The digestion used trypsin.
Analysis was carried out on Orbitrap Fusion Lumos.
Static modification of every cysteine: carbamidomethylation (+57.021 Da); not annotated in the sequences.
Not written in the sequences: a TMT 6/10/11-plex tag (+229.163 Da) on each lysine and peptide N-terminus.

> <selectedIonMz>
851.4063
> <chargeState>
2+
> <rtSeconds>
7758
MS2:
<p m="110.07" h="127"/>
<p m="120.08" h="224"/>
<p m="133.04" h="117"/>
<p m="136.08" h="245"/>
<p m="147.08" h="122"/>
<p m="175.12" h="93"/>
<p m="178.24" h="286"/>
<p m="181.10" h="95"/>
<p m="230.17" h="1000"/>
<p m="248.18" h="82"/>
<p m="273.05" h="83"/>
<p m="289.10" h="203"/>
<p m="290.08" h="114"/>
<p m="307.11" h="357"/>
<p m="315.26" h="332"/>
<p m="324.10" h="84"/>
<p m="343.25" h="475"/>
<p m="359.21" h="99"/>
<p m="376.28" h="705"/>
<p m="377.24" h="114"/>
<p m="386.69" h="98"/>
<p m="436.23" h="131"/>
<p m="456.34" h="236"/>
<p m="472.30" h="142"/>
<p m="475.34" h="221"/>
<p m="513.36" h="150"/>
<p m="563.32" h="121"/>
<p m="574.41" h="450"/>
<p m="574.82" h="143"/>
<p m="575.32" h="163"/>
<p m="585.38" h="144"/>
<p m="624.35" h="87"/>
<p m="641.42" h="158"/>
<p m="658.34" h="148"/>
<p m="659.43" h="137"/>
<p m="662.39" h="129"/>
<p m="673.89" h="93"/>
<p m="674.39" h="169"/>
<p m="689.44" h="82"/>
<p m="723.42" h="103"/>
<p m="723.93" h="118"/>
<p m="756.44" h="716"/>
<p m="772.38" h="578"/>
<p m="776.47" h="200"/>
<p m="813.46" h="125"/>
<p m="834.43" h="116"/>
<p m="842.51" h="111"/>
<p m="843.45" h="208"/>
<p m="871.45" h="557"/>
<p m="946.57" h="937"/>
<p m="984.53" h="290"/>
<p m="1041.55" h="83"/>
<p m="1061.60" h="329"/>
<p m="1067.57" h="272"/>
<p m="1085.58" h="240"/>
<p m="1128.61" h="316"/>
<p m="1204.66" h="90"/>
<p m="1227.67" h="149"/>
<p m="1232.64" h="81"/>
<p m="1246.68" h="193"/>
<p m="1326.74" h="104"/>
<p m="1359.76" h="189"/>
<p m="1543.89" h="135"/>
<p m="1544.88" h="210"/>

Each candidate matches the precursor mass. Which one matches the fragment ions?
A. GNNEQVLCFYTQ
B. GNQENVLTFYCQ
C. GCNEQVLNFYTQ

B fits best. b and y ions matched: 4 for A, 8 for B and 1 for C.

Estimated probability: 99%
Matched peaks:
| m/z | ion |
|---|---|
| 147.08 | y1 |
| 307.11 | y2 |
| 658.34 | b4 |
| 772.38 | b5 |
| 871.45 | b6 |
| 984.53 | b7 |
| 1085.58 | b8 |
| 1232.64 | b9 |
| 289.10 | y2-H2O |
| 290.08 | y2-NH3 |
| 1067.57 | b8-H2O |
| 843.45 | a6 |
| 1204.66 | a9 |
| 120.08 | Imm-F |
| 133.04 | Imm-C(cam) |
| 136.08 | Imm-Y |
| 230.17 | tag ion |